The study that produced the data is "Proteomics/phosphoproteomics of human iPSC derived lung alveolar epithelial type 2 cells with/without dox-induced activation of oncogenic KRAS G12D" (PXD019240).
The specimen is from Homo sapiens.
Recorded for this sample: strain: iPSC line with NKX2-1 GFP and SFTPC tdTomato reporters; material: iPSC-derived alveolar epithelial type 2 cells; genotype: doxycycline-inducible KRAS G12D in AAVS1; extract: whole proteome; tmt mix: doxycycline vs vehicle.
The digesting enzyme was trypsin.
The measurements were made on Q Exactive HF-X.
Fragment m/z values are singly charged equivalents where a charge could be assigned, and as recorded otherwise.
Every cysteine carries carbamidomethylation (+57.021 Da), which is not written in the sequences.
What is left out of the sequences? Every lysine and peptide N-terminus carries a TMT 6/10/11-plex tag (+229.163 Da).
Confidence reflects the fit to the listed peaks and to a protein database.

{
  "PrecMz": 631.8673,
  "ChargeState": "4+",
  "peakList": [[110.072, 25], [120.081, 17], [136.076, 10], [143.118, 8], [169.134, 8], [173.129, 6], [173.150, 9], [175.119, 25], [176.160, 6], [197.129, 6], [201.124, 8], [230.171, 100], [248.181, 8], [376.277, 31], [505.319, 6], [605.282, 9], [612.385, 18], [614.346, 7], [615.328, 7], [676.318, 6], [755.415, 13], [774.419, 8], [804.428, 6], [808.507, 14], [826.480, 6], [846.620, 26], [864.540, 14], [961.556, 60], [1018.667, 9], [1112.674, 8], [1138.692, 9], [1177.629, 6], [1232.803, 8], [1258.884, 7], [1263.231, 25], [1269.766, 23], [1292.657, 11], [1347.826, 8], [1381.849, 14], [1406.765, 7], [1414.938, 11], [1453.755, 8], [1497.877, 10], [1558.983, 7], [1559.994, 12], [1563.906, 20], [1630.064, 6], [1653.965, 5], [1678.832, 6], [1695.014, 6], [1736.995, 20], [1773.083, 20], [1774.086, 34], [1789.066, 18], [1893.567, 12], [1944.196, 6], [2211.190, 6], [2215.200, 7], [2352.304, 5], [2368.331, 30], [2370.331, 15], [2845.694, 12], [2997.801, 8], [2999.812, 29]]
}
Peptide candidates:
1) VKCN[+0.9840]TDDTIGDLKK, probability 0.75
Peak labels:
230.171 tag ion
376.277 y1
846.620 y3
961.556 b4
1018.667 y5
1177.629 b6
1232.803 y7
1292.657 b7
1347.826 y8
1563.906 y10
1678.832 b11